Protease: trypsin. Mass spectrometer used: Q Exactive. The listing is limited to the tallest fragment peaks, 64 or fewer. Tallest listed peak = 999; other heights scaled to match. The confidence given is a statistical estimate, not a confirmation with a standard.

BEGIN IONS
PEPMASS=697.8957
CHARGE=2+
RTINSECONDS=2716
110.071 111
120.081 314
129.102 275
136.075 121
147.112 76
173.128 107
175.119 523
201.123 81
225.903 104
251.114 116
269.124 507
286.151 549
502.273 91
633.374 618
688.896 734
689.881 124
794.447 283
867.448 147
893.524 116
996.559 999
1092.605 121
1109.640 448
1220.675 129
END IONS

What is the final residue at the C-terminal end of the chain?
R = arginine.

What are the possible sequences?
1. ERLPANLVQAQR	0.99

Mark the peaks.
175.119 = y1, 269.124 = b2-NH3, 286.151 = b2, 502.273 = y4, 633.374 = y11^2+, 688.896 = prec-H2O^2+, 794.447 = b7, 893.524 = b8, 996.559 = y9, 1092.605 = b10, 1109.640 = y10, 1220.675 = b11